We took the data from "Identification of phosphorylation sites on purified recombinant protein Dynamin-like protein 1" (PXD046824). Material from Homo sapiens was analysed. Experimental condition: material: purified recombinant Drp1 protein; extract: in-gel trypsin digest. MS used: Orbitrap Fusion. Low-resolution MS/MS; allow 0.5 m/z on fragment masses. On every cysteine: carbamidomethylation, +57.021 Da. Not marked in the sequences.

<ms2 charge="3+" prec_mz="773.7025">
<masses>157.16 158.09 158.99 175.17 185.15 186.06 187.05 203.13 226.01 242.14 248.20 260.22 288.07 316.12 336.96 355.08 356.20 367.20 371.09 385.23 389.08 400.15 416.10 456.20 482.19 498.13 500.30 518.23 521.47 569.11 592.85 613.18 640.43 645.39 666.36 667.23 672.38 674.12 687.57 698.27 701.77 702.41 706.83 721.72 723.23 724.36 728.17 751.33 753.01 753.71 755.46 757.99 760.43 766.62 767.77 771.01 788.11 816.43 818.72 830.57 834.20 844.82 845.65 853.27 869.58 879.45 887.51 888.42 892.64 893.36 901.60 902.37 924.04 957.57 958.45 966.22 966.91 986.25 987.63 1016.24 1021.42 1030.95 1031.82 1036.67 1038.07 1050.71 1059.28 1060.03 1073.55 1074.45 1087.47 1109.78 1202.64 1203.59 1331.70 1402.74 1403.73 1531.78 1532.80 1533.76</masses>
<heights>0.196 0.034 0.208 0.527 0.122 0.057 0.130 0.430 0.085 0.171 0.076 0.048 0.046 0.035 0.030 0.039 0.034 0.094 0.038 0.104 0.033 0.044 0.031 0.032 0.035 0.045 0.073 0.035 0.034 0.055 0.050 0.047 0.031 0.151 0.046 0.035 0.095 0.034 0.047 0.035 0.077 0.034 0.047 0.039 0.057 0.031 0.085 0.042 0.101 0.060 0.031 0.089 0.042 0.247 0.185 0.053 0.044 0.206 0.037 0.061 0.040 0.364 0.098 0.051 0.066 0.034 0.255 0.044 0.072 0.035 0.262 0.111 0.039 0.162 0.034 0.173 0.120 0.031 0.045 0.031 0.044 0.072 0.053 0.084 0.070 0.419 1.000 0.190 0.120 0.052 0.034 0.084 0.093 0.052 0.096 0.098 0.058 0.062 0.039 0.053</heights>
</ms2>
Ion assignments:
175.17 y1 +R
1059.28 y8
316.12 b2 +EW
242.14 b3++ +S[Phospho]
687.57 b10++
157.16 y1-H2O
385.23 b3-H3PO4
498.13 b4-H3PO4
674.12 b11-H3PO4++
288.07 a2
158.99 imm W
Assignment: EWS[Phospho]LT[Phospho]QNKLLAFHRLM[Oxidation]R
Est. probability: 80%
Next best: EWS[Phospho]LT[Phospho]QNKLLAFH[Oxidation]RLMR (prob. 15%)